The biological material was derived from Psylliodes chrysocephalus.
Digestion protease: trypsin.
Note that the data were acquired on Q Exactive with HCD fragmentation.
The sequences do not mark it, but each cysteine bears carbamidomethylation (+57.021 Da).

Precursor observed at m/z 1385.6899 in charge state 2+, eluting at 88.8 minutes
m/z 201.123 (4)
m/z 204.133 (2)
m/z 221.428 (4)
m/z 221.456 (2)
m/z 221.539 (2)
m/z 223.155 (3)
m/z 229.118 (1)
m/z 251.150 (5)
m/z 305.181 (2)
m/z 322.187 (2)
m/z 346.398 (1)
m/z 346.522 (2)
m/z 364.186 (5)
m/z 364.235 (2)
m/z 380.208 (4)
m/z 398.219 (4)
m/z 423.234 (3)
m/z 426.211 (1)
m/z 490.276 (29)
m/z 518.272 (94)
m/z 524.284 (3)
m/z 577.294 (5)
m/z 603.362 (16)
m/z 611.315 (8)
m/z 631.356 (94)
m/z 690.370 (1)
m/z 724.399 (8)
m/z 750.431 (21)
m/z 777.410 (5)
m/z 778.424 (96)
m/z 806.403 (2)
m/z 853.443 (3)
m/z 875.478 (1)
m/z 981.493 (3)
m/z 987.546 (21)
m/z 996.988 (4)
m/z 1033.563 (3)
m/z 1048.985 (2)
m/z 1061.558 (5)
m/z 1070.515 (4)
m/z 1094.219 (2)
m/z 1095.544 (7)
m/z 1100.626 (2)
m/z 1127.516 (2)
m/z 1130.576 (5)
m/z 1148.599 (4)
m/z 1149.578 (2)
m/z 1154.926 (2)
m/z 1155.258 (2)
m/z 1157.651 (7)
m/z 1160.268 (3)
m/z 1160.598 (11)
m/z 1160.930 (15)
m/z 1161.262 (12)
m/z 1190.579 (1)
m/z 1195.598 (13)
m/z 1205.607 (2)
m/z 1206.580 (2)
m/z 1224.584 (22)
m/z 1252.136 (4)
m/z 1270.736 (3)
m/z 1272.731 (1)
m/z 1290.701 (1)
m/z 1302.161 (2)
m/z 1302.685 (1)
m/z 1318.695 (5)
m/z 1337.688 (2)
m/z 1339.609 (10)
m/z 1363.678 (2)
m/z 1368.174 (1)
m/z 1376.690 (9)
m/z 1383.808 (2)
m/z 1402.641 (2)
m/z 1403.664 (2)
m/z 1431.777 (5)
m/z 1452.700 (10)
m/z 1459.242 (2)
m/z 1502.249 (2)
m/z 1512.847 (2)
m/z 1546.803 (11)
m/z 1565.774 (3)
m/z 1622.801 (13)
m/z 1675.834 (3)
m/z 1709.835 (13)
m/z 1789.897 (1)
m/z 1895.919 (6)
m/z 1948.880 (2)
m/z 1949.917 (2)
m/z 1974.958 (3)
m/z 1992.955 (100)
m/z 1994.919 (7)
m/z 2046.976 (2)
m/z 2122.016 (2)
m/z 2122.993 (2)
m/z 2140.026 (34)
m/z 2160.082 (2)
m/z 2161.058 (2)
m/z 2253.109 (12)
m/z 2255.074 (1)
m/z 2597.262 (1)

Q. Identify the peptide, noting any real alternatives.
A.
1. [Gln->pyro-Glu]-QGVLHLFPWSGIIDENQELSTTFR (very strong)

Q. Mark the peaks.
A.
201.123  internal-LS
223.155  internal-LH-CO
229.118  internal-ID
251.150  internal-LH
322.187  y(2)
364.186  b(4)-NH3
364.235  internal-LHL
398.219  internal-HLF
423.234  y(3)
490.276  a(5)
518.272  b(5)
524.284  y(4)
603.362  a(6)
611.315  y(5)
631.356  b(6)
724.399  y(6)
750.431  a(7)
778.424  b(7)
853.443  y(7)
875.478  b(8)
981.493  y(8)
996.988  y(17)++
1033.563  a(9)
1061.558  b(9)
1070.515  y(18)++
1095.544  y(9)
1130.576  b(10)-H2O
1148.599  b(10)
1195.598  y(20)++
1205.607  b(11)
1206.580  y(10)-H2O
1224.584  y(10)
1252.136  y(21)++
1290.701  a(12)
1318.695  b(12)
1339.609  y(11)
1376.690  precursor-H2O++
1431.777  b(13)
1452.700  y(12)
1546.803  b(14)
1565.774  y(13)
1622.801  y(14)
1675.834  b(15)
1709.835  y(15)
1789.897  b(16)
1895.919  y(16)
1974.958  y(17)-H2O
1992.955  y(17)
2046.976  b(18)
2122.016  y(18)-H2O
2122.993  y(18)-NH3
2140.026  y(18)
2160.082  b(19)
2253.109  y(19)

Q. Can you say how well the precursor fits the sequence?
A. Using the theoretical m/z of 1385.6954, one obtains an error of -4.0 ppm.

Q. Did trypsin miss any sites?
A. No missed sites.

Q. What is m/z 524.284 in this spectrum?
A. The peak at m/z 524.284 is assigned to y(4), which represents the last 4 residues (TTFR), charge 1+.

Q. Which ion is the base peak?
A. The ion at m/z 1992.955 is y(17), corresponding to the last 17 residues (PWSGIIDENQELSTTFR), charge 1+.